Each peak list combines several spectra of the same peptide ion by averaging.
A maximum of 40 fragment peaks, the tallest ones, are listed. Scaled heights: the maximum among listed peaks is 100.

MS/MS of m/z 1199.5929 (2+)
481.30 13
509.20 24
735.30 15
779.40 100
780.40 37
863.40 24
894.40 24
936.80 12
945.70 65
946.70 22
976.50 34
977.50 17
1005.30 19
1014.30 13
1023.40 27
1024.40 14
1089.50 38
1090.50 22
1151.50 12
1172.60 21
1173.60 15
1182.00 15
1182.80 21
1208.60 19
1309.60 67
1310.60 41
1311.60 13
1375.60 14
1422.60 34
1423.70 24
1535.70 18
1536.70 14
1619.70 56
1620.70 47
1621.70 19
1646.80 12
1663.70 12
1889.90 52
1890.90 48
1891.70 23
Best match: Q(pyro)LFHPEQLITGKEDAANNYAR
Confidence in the match: 99%
Chemical formula: C106H160N30O34
Cleavages seen: 11 of 20
Fragment annotation:
- 779.40: y7
- 894.40: y8
- 1023.40: y9
- 1151.50: y10
- 1208.60: y11
- 1309.60: y12
- 1422.60: y13
- 1535.70: y14
- 1663.70: y15
- 1889.90: y17
- 945.70: y17++
- 1014.30: y18++
- 509.20: b4
- 735.30: b6
- 863.40: b7
- 976.50: b8
- 1089.50: b9
- 1375.60: b12
- 1619.70: b14
- 1646.80: y15-NH3
- 1172.60: b10-H2O
- 481.30: a4
- 780.40: y7 isotope
- 977.50: b8 isotope
- 1024.40: y9 isotope
- 1090.50: b9 isotope
- 1310.60: y12 isotope
- 1423.70: y13 isotope
- 1536.70: y14 isotope
- 1620.70: b14 isotope
- 1890.90: y17 isotope

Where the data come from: The sample analysed here came from Rattus norvegicus. Precursors were fragmented using CID. Fragment masses are of low resolution, good to about 0.5 m/z.